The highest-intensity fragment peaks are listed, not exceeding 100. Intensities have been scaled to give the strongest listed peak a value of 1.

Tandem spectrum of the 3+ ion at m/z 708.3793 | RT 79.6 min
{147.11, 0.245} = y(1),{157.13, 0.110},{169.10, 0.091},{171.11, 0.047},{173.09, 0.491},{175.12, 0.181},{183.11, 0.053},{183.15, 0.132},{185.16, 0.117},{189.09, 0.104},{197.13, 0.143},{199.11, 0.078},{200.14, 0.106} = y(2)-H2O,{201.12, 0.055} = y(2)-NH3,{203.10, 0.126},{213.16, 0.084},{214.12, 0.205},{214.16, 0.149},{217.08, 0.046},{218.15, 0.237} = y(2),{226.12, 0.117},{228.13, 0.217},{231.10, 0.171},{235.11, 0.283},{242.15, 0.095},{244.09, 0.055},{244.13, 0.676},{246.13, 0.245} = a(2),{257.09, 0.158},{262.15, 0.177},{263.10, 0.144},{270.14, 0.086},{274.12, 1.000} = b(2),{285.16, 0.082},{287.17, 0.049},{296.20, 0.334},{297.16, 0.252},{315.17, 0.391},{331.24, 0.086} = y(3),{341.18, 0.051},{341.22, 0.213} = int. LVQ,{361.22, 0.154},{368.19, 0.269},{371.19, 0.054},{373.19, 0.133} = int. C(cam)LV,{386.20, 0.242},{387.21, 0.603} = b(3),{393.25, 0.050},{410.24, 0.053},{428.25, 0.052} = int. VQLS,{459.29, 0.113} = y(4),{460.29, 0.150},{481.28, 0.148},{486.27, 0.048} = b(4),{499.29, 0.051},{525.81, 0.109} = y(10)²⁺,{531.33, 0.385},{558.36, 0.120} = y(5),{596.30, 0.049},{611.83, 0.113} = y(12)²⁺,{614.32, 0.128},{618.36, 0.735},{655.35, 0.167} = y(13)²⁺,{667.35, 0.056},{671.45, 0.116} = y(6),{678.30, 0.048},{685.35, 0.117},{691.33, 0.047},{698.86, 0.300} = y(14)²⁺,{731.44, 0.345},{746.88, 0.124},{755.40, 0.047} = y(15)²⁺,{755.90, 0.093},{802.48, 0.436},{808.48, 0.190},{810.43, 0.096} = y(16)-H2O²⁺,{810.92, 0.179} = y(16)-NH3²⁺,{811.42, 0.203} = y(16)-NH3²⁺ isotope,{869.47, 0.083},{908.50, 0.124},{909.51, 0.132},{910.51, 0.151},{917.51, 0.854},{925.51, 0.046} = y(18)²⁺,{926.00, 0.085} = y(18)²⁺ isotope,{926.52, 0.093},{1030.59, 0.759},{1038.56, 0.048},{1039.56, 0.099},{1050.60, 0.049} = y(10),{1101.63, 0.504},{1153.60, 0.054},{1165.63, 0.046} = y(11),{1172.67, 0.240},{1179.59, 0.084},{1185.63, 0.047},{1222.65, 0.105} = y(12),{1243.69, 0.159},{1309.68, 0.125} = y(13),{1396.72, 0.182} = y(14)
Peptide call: LC(cam)LVQLSSGDGNAHLVQIAK
Posterior probability: 99%
Other possibilities: none in contention
Modified residues: carbamidomethylation on C2 | Monoisotopic mass: 2122.1205 Da | Explained intensity: 29% | Backbone bonds with an ion: 15 of 19 | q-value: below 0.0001 | From protein: 3'-5' exonuclease (Pden_2609, A1B5A2) | Position in protein: 36-55 | Observed mass: 2122.116 Da | Stretches of unproven order: L1-C2, G11-H14

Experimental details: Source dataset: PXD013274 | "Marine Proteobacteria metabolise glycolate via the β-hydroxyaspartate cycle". The sample was obtained from Paracoccus denitrificans PD1222. Mid-exponential cells in minimal medium with succinate or glycolate; SDS lysis with heat and sonication, TCEP reduction, iodoacetamide alkylation, SP3 cleanup, trypsin digestion, C18 desalting; LC-MS/MS on Q Exactive. Conditions of this sample: strain: PD1222; material: cells; time: mid-exponential phase; extract: SDS lysate, tryptic peptides (SP3). The sample was digested using trypsin. Note that the instrument was Q Exactive.